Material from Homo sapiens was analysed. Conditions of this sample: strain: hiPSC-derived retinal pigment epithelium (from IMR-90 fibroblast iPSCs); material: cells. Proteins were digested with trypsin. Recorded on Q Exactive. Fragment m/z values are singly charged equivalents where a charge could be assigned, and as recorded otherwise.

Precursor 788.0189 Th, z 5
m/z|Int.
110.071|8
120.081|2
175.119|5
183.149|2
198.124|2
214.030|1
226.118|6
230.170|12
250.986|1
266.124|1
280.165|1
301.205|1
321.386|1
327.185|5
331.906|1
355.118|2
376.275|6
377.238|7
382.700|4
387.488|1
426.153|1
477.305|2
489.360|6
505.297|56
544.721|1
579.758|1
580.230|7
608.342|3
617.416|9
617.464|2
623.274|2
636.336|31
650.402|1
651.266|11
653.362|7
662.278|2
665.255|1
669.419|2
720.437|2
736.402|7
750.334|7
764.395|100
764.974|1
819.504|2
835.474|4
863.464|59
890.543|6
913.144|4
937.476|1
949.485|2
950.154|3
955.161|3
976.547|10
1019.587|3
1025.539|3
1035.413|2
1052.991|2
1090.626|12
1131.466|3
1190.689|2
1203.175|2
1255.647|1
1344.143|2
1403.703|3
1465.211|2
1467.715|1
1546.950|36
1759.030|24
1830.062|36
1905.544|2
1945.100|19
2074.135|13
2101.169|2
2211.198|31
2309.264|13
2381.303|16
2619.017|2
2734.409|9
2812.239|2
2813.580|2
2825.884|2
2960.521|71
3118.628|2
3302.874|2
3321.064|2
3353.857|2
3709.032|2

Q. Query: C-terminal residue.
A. The residue is arginine (R).

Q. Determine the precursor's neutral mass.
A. Result 3935.058 Da; calc: (m/z − 1.00728) × 5.

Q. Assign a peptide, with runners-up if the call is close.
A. (+229.16)-FQMQVLPQC(+57.02)GHAVHEDAPDK(+229.16)VAEAVATFLIR
Probability correct: 99%

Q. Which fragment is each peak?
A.
175.119,y1
720.437,y6
819.504,y7
890.543,y8
1019.587,y9
1090.626,y10
1546.950,y12
1759.030,y14
1830.062,y15
1945.100,y16
2074.135,y17
2211.198,y18
2381.303,y20
955.161,y24+++
2960.521,y25
377.238,b1
505.297,b2
636.336,b3
764.395,b4
863.464,b5
976.547,b6
949.485,b21+++
764.974,y12-H2O++
477.305,a2
608.342,a3
736.402,a4
835.474,a5
198.124,internal PQ-CO
226.118,internal PQ
266.124,internal GHA
355.118,internal C(+57.02)GH
426.153,internal C(+57.02)GHA
580.230,internal PQC(+57.02)GH
651.266,internal PQC(+57.02)GHA
110.071,imm H
120.081,imm F
230.170,tag ion

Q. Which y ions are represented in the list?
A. y1, y6, y7, y8, y9, y10, y12, y14, y15, y16, y17, y18, y20, y24 and y25.